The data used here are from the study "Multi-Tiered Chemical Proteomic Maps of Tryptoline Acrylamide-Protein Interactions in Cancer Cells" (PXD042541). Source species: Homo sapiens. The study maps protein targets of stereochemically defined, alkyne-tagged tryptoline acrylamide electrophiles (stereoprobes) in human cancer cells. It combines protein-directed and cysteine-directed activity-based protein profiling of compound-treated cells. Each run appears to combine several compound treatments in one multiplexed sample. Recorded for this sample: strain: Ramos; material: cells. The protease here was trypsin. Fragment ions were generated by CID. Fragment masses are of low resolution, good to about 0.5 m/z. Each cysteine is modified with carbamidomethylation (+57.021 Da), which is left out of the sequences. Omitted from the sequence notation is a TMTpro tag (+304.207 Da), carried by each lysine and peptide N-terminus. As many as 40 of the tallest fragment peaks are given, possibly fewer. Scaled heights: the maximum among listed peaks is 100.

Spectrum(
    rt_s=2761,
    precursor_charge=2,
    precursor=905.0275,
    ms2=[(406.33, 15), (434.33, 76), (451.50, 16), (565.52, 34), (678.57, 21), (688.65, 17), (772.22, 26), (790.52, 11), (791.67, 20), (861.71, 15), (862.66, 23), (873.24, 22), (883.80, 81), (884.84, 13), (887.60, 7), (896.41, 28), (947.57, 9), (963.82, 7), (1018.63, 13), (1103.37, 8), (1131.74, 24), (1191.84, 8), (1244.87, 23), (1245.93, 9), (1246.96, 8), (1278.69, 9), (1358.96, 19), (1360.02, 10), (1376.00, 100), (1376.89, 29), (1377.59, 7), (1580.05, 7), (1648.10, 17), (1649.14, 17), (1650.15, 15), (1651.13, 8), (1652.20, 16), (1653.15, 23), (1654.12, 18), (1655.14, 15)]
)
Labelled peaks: 451.50 (y1); 565.52 (y2); 678.57 (y3); 791.67 (y4); 862.66 (y5); 963.82 (y6); 1191.84 (y10); 1376.00 (y12); 688.65 (y12++); 434.33 (b1); 947.57 (b8); 1018.63 (b9); 1131.74 (b10); 1244.87 (b11); 1358.96 (b12); 406.33 (a1); 896.41 (parent-H2O++); 1245.93 (b11 isotope); 1360.02 (b12 isotope); 1376.89 (y12 isotope)
Likeliest peptide: EPSGGGGTALLNK
Match confidence: very strong
Explained intensity: 59%
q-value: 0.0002